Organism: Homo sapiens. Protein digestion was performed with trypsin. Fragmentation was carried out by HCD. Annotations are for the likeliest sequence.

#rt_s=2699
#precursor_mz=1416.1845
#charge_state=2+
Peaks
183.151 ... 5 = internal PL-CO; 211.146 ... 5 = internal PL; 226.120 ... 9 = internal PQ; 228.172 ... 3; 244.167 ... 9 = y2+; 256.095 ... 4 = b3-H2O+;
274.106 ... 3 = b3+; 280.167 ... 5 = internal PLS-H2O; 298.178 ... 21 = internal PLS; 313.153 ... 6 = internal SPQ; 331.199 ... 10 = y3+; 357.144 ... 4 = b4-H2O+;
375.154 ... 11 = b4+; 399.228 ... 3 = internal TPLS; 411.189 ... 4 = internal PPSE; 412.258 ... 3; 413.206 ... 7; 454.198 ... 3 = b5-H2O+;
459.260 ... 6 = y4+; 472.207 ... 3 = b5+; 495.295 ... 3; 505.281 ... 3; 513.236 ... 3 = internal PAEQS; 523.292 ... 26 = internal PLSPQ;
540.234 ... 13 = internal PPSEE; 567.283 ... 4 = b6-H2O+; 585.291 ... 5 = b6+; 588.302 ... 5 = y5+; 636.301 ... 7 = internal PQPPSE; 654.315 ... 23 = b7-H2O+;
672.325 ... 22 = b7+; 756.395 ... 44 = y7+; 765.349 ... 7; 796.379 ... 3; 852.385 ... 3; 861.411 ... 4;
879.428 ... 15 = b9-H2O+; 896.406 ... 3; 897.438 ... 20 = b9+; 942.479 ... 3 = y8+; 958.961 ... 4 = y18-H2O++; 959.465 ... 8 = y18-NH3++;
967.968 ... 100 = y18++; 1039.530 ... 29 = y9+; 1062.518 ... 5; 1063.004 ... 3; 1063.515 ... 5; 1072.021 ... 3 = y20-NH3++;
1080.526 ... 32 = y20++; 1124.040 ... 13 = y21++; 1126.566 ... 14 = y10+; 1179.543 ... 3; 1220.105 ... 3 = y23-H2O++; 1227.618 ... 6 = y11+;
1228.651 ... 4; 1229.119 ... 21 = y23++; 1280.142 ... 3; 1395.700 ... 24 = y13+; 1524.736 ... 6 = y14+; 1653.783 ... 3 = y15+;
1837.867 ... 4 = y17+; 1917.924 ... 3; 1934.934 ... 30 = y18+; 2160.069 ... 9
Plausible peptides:
- DSATPLSPQPPSEEPATSPWPAEQSPK	almost certain, 99%
Elemental formula: C124H187N31O45; Precursor mass error: +8.7 ppm; Matched intensity: 89%; Source protein: Signal peptide peptidase-like 2B (SPPL2B, Q8TCT7); Protein positions: 526-552; Species: Homo sapiens; Observed mass: 2830.354 Da